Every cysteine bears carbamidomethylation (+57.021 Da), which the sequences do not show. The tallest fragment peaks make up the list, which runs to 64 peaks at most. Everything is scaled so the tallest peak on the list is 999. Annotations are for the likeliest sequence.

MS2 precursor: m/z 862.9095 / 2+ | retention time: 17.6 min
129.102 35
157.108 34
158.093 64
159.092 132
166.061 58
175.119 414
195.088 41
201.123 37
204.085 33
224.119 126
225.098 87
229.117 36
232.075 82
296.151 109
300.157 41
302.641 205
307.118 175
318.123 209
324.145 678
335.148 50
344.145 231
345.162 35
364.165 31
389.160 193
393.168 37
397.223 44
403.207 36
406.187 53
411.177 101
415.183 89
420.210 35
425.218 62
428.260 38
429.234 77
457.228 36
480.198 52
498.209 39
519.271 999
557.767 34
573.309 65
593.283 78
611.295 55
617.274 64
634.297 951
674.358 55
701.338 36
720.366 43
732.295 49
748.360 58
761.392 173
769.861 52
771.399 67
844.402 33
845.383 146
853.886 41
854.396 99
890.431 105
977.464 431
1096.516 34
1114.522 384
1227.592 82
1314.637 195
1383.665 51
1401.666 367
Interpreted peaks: 157.108 = y1-H2O, 158.093 = y1-NH3, 159.092 = Imm-W, 175.119 = y1, 201.123 = internal-SL, 225.098 = internal-HS, 296.151 = a2, 324.145 = b2, 393.168 = b3-H2O, 403.207 = y3, 411.177 = b3, 480.198 = b4-H2O, 498.209 = b4, 557.767 = y10^2, 573.309 = y5, 593.283 = b5-H2O, 611.295 = b5, 674.358 = y6, 701.338 = y13^2, 761.392 = y7, 769.861 = y14^2, 854.396 = precursor-NH3^2, 890.431 = y8, 977.464 = y9, 1096.516 = y10-H2O, 1114.522 = y10, 1314.637 = y12, 1383.665 = y13-H2O, 1401.666 = y13
Best candidate: WHSSLHSESTGINNR
ID confidence: very high, 99%
Modified residues: none
Intensity explained: 47%
Cleavages seen: 12 of 14
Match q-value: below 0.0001
Source protein: SEC23 interacting protein (EmuJ_000751600, A0A068Y9P4)
Location: 417-431
Protein's organism: Echinococcus multilocularis
Observed mass: 1723.804 Da

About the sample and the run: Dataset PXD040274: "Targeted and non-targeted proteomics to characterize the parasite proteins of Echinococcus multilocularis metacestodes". The sample analysed here came from Echinococcus multilocularis. Experimental condition: material: metacestode vesicle tissue; method: nanoLC C18, Q Exactive, data-dependent label-free. Proteins were subjected to digestion with trypsin. The fragmentation method was HCD.